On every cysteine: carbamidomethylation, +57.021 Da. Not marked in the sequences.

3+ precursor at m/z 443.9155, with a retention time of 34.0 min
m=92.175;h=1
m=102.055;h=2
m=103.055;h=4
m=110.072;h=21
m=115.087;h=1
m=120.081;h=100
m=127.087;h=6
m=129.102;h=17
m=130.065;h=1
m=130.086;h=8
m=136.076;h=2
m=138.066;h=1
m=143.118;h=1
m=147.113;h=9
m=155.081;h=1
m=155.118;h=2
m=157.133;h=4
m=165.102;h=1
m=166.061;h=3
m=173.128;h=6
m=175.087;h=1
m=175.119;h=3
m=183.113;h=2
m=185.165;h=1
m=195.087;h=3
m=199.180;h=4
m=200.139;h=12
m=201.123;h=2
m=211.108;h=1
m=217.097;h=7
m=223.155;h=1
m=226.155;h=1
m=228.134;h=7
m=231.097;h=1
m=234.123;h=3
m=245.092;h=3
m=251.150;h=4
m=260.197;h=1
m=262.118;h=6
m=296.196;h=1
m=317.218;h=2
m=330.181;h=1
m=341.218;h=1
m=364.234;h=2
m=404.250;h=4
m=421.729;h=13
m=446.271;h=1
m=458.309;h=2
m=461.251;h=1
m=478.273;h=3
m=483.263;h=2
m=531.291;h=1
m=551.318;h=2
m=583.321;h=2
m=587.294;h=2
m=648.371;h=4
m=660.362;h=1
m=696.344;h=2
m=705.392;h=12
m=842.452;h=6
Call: FNIIHGPFSGLK - 99%
Mods: none
Theoretical neutral mass: 1328.7241 Da
Mass error: +0.4 ppm
Matched intensity: 78%
Organism: Aliivibrio salmonicida
Residues the ladder does not order: F1-N2
Explained peaks:
120.081: imm F
110.072: imm H
129.102: y1-H2O
421.729: y8(2+)
705.392: y7
200.139: internal NI-CO
147.113: y1
130.086: y1-NH3
228.134: internal NI
127.087: internal GP-CO
262.118: b2
842.452: y8
648.371: y6
251.150: internal IH
404.250: y4
245.092: b2-NH3
478.273: y9(2+)
195.087: internal HG
234.123: a2
317.218: y3
364.234: internal IIH
551.318: y5
260.197: y2
155.081: internal GP
341.218: internal NII
223.155: internal IH-CO

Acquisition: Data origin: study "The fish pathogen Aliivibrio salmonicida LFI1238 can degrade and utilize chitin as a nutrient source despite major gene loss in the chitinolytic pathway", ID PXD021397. Source species: Aliivibrio salmonicida LFI1238. Sample details: strain: LFI1238; medium: minimal medium with 1% beta-chitin as sole carbon source; time: mid-exponential phase. The digest was prepared with trypsin. Setup: Q Exactive, HCD.